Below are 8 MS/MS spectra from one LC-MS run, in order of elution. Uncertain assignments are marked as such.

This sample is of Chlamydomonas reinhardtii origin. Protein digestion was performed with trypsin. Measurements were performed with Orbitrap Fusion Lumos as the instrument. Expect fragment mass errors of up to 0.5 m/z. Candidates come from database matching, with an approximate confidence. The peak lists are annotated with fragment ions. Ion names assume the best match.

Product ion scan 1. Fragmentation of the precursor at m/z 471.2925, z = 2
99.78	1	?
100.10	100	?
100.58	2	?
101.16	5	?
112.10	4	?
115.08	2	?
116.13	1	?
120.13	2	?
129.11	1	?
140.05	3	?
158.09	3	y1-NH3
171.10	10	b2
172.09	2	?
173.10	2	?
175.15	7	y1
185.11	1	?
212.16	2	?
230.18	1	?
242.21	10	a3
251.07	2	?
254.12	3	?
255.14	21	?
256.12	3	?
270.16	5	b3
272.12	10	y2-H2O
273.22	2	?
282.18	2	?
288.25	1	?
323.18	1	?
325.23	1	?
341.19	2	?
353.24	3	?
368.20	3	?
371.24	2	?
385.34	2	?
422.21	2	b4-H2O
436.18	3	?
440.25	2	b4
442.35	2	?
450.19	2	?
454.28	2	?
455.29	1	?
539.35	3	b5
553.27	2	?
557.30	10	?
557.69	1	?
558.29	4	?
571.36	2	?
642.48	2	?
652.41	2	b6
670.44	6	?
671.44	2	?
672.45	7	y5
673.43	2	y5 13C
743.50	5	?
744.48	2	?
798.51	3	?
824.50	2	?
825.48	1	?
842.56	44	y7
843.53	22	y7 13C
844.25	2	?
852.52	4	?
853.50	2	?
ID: VAVK[Acetyl]VIDR
Confidence: fairly confident
Other contenders: n/a
Formula: C42H76N12O12; Precursor error: -0.1 ppm

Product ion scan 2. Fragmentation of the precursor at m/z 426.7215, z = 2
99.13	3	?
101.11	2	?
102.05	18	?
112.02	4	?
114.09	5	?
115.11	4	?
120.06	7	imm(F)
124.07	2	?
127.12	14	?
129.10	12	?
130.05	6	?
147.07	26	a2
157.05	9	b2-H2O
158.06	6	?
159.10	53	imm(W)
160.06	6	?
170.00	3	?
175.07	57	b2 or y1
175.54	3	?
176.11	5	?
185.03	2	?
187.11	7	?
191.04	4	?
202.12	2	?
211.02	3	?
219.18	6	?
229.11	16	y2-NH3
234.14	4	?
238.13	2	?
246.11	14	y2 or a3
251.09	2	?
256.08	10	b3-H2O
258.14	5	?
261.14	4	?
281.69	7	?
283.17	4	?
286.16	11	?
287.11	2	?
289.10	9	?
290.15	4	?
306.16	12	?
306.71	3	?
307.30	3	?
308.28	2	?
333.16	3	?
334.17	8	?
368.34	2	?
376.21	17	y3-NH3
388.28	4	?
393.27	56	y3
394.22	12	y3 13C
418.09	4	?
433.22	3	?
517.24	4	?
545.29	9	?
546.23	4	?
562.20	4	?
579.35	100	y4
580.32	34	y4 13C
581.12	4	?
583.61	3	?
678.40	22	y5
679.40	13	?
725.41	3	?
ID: SSVWFAR
Confidence: fairly confident
Other contenders: n/a
Formula: C40H57N11O10; Precursor error: -0.6 ppm

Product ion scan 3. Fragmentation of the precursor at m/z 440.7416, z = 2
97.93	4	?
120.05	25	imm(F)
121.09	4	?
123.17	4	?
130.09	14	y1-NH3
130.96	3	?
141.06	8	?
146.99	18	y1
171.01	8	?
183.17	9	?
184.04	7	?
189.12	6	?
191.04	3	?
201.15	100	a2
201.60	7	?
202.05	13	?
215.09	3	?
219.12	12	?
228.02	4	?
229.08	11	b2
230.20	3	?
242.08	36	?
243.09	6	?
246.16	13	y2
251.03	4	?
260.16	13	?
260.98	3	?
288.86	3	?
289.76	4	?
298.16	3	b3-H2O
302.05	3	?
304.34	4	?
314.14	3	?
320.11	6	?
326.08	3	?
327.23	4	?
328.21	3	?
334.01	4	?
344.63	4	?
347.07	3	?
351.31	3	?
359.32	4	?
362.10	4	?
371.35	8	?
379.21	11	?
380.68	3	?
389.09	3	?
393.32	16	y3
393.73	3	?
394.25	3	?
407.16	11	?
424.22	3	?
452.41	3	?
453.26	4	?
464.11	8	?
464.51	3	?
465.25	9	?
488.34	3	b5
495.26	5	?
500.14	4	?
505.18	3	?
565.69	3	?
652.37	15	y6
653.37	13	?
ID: DLSTAFVK
Confidence: fairly confident
Other contenders: n/a
Formula: C40H65N9O13; Precursor error: -1.7 ppm

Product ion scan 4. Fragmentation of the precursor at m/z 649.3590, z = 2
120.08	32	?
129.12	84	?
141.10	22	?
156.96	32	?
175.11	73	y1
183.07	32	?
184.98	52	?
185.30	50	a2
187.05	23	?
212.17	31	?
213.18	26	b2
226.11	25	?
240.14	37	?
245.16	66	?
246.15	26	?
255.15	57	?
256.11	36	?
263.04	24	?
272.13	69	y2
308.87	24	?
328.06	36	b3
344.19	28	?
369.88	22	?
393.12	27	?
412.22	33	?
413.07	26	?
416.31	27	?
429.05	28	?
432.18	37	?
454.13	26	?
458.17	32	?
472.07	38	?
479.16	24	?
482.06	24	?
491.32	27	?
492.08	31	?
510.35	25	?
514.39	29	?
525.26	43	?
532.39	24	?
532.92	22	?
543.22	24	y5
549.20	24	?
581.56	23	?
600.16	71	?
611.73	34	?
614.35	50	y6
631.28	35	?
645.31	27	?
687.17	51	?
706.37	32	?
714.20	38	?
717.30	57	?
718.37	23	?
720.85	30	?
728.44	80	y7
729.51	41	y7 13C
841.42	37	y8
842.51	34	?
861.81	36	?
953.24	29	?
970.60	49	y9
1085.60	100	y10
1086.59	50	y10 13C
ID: LVDELNAGTIPR
Confidence: confident
Other contenders: n/a
Formula: C56H96N16O19; Precursor error: -0.2 ppm

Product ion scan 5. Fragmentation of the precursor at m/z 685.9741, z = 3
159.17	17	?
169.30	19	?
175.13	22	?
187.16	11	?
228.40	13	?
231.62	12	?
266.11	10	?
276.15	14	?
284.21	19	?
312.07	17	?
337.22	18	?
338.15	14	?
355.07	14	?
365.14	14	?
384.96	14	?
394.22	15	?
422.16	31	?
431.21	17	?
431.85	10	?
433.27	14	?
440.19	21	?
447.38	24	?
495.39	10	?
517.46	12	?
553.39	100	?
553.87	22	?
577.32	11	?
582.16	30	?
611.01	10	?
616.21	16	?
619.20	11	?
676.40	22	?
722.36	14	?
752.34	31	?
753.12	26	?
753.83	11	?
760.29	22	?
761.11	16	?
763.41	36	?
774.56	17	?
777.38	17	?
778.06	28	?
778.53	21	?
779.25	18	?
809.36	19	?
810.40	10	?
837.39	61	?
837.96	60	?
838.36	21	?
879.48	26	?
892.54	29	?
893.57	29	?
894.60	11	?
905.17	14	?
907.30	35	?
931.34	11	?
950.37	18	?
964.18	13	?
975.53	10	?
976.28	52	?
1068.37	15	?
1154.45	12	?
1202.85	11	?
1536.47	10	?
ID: no peptide assigned

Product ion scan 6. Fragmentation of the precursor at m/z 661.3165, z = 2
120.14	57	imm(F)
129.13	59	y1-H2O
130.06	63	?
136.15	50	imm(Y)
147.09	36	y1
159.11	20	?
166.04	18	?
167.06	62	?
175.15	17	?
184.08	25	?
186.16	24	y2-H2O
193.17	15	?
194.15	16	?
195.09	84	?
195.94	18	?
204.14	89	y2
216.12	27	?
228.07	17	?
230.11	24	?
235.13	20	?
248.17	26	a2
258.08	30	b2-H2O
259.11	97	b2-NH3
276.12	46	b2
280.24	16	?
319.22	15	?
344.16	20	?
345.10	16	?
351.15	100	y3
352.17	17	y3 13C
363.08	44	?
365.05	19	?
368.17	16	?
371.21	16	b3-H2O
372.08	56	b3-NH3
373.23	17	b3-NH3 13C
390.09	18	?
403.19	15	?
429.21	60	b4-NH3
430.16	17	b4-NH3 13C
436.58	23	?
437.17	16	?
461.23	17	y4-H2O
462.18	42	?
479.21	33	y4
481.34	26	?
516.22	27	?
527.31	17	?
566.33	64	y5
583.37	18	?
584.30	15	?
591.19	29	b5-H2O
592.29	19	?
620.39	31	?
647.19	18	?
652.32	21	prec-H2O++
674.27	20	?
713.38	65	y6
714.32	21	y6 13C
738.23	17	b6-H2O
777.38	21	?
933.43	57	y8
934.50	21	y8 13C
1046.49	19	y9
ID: QM[Oxidation]LGYFSQFGK
Confidence: confident
Other contenders: n/a
Formula: C61H88N14O17S; Precursor error: +0.9 ppm

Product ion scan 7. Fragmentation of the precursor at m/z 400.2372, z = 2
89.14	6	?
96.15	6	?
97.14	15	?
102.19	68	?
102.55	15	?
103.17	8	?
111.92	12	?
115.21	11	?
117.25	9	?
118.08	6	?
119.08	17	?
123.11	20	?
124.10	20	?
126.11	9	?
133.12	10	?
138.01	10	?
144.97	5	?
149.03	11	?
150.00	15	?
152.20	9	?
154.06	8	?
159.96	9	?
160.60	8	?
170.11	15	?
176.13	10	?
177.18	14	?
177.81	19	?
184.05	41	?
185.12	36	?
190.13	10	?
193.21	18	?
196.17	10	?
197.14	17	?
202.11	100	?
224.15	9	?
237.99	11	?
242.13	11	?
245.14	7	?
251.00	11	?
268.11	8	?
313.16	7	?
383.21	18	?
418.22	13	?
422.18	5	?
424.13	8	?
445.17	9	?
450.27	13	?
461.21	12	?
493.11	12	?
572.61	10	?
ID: no peptide assigned

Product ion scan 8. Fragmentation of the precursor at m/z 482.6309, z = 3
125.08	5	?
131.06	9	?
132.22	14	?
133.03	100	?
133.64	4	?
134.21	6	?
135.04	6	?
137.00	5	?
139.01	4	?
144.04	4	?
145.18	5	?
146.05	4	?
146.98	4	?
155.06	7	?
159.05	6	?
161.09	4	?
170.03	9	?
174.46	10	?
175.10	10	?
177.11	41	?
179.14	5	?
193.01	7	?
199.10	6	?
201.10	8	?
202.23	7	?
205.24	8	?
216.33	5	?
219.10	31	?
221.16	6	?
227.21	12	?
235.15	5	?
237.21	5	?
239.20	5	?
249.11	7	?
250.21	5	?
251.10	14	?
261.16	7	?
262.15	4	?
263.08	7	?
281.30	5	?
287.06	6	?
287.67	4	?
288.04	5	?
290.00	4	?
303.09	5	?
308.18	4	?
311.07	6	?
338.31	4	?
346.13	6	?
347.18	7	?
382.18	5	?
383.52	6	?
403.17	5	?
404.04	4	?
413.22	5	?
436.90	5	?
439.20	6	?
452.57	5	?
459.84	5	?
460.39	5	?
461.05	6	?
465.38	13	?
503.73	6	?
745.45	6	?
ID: no reliable match